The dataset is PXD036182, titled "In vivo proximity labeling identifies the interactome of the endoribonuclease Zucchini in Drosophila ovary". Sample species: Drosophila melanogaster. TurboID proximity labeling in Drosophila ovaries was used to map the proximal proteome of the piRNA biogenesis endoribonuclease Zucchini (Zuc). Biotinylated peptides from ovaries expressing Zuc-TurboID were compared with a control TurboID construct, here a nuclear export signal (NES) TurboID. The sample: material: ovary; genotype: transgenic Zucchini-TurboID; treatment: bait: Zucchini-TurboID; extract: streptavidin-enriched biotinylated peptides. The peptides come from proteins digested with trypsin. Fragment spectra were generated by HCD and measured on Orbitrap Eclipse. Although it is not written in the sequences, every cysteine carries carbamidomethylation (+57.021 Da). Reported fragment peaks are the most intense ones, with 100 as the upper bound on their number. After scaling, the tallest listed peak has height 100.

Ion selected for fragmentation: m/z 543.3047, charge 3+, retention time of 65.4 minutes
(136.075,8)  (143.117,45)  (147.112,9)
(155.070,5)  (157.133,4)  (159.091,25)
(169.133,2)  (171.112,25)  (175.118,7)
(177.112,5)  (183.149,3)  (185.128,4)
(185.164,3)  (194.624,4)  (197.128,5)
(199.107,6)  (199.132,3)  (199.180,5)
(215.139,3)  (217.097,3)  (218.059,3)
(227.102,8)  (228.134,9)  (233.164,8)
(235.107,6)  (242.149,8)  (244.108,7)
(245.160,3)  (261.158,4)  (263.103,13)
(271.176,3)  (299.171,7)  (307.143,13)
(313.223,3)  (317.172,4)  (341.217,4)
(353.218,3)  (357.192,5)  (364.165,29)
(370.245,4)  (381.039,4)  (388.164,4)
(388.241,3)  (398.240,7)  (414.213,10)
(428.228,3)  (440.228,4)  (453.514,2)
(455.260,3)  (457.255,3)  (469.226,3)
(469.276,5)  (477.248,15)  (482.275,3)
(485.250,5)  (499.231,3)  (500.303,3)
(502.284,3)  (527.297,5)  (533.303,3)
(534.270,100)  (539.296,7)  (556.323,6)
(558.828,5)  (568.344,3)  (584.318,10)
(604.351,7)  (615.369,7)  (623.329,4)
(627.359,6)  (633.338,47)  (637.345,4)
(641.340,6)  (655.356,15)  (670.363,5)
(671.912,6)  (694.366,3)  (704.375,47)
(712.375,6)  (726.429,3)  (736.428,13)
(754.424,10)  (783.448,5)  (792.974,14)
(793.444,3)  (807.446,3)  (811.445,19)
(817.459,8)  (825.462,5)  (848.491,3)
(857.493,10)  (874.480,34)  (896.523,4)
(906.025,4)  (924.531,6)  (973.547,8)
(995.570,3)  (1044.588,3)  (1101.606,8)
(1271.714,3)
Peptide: AVWGLGAVGLAVGLGCK
Reliability: firm
Modified residues: only the fixed ones
Formula: C74H122N20O19S
Error: +0.4 ppm
Matched intensity: 67%
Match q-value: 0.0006
From protein: Alcohol dehydrogenase class-3 (Fdh, P46415)
Neutral mass: 1626.892 Da
Termini: one end was not made by the enzyme
Order taken from the database: A1-V2
Peak labels:
mz,ion
143.117,a2
147.112,y1
157.133,int. LA-CO
159.091,imm. W
171.112,b2
185.128,int. LA
218.059,int. GC
228.134,int. GLG
242.149,int. LGA
244.108,int. WG
299.171,int. GLGA
307.143,y2
317.172,y6++
341.217,int. LGAV
357.192,b3
364.165,y3
388.164,int. GLGC
414.213,b4
477.248,y4
527.297,b5
534.270,y5
556.323,a6
584.318,b6
627.359,a7
633.338,y6
637.345,b7-H2O
655.356,b7
704.375,y7
726.429,a8
754.424,b8
783.448,a9
811.445,b9
817.459,y8
874.480,y9
924.531,b10
973.547,y10
995.570,b11
1044.588,y11
1101.606,y12
1271.714,y14